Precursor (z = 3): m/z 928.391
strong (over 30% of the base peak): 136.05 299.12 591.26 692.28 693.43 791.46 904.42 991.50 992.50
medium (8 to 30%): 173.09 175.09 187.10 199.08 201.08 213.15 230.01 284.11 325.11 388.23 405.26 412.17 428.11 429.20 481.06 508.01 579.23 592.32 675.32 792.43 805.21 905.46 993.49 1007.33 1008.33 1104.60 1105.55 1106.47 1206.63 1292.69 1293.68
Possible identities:
1. DNS[Phospho]IS[Phospho]PESDVDTASTISLVTGETER, 99%
PTMs: phosphorylation on S3 and phosphorylation on S5
Molecular formula: C106H177N29O54P2
Precursor neutral mass: 2782.151 Da
Stretches of unproven order: D1-N2, I4-A13, S14-T15, G21-E22, T23-E24
Ion assignments: 175.09 -> y1; 199.08 -> b3 2+; 230.01 -> b2; 299.12 -> b3-H3PO4; 405.26 -> y3; 412.17 -> b4-H3PO4; 579.23 -> b5-H3PO4; 591.26 -> y5; 592.32 -> y5 iso1; 675.32 -> y6-NH3; 692.28 -> y6; 693.43 -> y6 iso1; 791.46 -> y7; 792.43 -> y7 iso1; 805.21 -> b7-H3PO4; 904.42 -> y8; 905.46 -> y8 iso1; 991.50 -> y9; 992.50 -> y9 iso1; 1007.33 -> b9-H3PO4; 1104.60 -> y10; 1105.55 -> y10 iso1; 1106.47 -> b10-H3PO4; 1292.69 -> y12; 1293.68 -> y12 iso1

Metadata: Taxonomy: Mus musculus. Data acquired on Orbitrap Fusion Lumos. Fragments were measured at unit resolution, so match them within 0.5 m/z.